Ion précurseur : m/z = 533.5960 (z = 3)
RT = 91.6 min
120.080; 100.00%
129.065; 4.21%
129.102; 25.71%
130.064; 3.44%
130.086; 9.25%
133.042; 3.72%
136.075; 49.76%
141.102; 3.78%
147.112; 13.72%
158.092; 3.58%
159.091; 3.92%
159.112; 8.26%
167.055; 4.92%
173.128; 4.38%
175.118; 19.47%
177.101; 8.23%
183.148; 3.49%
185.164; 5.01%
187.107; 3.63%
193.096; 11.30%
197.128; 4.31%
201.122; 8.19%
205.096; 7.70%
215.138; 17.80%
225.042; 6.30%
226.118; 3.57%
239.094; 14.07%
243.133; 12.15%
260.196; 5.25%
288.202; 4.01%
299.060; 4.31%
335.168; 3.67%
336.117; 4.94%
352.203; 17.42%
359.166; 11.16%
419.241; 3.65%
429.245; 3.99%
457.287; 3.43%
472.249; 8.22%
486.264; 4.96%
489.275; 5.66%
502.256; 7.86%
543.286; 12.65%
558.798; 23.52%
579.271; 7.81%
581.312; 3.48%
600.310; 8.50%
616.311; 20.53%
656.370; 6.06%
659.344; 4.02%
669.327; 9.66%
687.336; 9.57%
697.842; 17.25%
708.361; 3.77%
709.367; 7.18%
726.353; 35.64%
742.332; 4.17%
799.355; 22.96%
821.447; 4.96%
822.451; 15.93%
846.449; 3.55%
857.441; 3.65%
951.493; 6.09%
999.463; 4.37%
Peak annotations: y1+ = 175.118, y2+ = 288.202, y3+ = 419.241, y4+ = 579.271, y5+ = 742.332, y6+ = 799.355, y8+ = 999.463, b3+ = 359.166, b4+ = 472.249, b5+ = 600.310, b6+ = 687.336, b8+ = 857.441, y1-NH3+ = 158.092, b6-H2O+ = 669.327, b6-H2O++ = 335.168, a6+ = 659.344, immonium C(cam) = 133.042, immonium Y = 136.075
Top hit: RSDLQSLGYC[+57.0215]MLR
Confidence in the match: confident, 99%
Could also be: none
PTMs: carbamidomethylation on C10 | Formula: C66H111N21O21S2 | Calculated mass: 1597.7705 Da | Mass error: -2.7 ppm | Cleavages seen: 10 of 12 | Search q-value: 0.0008 | Species: Sparus aurata | Measured neutral mass: 1597.766 Da | Residues the ladder does not order: R1-D3

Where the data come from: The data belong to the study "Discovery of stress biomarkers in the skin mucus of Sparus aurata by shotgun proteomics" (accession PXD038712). Species sampled: Sparus aurata. The sample: material: skin mucus; treatment: hypoxia. Cleaved with trypsin. The experiment used Q Exactive as its mass spectrometer.